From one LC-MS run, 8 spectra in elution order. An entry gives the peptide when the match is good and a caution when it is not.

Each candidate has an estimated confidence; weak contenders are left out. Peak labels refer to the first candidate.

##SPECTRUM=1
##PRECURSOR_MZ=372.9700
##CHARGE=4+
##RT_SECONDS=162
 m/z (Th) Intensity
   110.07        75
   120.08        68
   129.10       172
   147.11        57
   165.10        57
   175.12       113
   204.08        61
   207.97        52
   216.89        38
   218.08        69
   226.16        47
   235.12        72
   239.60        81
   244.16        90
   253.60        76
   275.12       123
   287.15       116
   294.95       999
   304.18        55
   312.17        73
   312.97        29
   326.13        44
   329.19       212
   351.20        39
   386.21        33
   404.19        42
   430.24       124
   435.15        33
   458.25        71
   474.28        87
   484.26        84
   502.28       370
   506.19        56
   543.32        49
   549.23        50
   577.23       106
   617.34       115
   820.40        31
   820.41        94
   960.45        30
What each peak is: no assignments
Plausible peptides: no confident match

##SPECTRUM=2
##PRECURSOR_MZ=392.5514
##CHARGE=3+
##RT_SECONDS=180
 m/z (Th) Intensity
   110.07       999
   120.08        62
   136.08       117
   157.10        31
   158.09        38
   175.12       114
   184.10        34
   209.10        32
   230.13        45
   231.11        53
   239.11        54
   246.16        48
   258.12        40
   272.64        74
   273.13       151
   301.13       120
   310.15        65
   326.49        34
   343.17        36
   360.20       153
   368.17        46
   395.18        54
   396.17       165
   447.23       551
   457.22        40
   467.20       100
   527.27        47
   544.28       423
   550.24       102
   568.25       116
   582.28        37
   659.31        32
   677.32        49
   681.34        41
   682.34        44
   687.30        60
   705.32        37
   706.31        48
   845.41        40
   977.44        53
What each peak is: no assignments
Plausible peptides: unidentified

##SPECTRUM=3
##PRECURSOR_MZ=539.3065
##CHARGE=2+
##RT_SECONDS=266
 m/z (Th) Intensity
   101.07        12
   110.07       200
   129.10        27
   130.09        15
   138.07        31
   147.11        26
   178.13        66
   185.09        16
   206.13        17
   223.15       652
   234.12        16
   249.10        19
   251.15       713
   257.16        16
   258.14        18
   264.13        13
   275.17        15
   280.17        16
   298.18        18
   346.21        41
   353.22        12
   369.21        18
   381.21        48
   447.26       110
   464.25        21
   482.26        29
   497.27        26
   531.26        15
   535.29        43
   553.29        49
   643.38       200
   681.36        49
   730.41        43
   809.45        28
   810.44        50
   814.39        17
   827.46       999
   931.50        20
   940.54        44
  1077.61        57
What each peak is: y1 +K (147.11) | y6 (643.38) | y7 +S (730.41) | y8 +P (827.46) | y9 +L (940.54) | b2 +HL (251.15) | b9 (931.50) | y1-H2O (129.10) | y1-NH3 (130.09) | y8-H2O (809.45) | a2 (223.15) | prec (1077.61) | int. PS (185.09) | int. LPS-H2O (280.17) | int. LPS (298.18) | Q immonium (101.07) | H immonium (110.07)
Plausible peptides:
* HLPSPQLGTK (strong)
Share of listed intensity explained: 81%; Order not fixed by the main ion series: P5-T9

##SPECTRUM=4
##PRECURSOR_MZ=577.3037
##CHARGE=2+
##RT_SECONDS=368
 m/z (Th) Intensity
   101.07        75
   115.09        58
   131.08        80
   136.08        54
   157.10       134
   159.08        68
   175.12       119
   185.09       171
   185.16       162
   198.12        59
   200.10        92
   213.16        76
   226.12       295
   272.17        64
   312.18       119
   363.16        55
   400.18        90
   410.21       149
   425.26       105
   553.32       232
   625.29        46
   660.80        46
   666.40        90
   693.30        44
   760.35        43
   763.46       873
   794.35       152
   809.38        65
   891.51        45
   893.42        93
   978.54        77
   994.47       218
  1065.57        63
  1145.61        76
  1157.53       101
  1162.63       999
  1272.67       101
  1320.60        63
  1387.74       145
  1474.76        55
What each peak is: no assignments
Plausible peptides: no peptide assigned

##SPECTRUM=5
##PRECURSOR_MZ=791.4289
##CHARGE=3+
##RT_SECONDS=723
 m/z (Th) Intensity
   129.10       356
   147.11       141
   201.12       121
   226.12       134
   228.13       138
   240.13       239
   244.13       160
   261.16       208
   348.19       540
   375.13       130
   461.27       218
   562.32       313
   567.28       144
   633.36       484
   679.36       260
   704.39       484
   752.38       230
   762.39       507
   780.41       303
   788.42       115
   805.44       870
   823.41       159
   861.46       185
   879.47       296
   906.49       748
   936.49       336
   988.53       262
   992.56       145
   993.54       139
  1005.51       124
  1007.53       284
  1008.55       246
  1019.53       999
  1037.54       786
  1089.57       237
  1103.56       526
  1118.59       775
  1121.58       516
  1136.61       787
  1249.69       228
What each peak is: no assignments
Plausible peptides: no peptide assigned

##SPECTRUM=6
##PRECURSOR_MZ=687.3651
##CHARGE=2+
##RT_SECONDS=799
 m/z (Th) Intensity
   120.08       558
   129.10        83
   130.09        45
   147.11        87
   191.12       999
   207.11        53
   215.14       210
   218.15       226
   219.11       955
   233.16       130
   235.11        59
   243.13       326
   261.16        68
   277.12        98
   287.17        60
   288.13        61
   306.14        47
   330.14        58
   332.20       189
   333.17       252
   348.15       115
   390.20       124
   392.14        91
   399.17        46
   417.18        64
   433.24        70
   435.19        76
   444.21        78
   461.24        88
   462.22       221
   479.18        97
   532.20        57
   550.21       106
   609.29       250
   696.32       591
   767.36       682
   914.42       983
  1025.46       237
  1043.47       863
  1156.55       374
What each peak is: no assignments
Plausible peptides: unassigned

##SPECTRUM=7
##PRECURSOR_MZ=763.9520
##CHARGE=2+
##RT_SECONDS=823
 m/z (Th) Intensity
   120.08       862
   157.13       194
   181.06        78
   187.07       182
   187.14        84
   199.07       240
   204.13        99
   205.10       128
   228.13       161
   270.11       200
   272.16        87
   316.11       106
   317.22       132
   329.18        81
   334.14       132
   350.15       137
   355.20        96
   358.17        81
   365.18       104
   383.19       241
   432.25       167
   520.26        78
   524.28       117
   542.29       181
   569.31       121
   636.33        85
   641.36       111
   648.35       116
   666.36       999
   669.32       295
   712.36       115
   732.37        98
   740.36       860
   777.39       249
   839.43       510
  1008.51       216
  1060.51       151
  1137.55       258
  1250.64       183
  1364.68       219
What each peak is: no assignments
Plausible peptides: no peptide assigned

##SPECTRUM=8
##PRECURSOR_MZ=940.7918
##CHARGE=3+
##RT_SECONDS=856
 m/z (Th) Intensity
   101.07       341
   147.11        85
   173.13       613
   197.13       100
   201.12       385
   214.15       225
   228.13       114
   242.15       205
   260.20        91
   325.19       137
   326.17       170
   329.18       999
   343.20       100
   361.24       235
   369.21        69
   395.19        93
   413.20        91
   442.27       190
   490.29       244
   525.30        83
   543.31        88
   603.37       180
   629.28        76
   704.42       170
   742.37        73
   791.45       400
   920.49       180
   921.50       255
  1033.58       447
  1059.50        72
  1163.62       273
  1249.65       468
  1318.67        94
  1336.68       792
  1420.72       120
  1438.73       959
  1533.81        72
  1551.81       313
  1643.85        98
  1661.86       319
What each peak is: no assignments
Plausible peptides: no confident match

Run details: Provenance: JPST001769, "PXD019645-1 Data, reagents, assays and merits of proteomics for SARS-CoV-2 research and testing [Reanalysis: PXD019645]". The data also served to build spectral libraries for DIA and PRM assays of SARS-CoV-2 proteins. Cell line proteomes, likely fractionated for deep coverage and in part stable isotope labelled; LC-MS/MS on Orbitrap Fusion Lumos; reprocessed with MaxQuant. Digestion protease: trypsin. Instrument = Orbitrap Fusion Lumos.